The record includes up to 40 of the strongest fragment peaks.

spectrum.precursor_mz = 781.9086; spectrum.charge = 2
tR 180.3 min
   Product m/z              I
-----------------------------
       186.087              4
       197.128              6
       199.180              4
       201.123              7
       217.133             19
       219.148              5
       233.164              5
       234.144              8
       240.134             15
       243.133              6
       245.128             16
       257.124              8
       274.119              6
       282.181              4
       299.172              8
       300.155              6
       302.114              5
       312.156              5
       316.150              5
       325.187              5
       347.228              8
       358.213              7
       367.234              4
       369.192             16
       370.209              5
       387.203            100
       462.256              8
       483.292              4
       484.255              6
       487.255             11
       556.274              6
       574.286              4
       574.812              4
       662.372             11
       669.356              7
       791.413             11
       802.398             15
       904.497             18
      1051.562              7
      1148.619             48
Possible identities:
#1 FN(-nh3)GLPFLESIDLSK [favoured]
Precursor neutral mass: 1561.803 Da
Peak identities: 234.14 [y2], 347.23 [y3], 462.26 [y4], 662.37 [y6], 791.41 [y7], 904.50 [y8], 1051.56 [y9], 1148.62 [y10], 574.81 [y10 2+], 302.11 [b3], 387.20 [y7-H2O 2+], 274.12 [a3], 201.12 [int. SI], 217.13 [int. PF-CO], 243.13 [int. LE], 245.13 [int. PF], 316.15 [int. SID], 358.21 [int. LPF], 487.26 [int. PFLE], 574.29 [int. PFLES]

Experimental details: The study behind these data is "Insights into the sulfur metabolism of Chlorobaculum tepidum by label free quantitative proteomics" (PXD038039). The analysed material came from Chlorobaculum tepidum TLS. The sample: material: whole cell lysate; time: 40 hours post incubation. Protease for the digest: trypsin. Fragmented by HCD.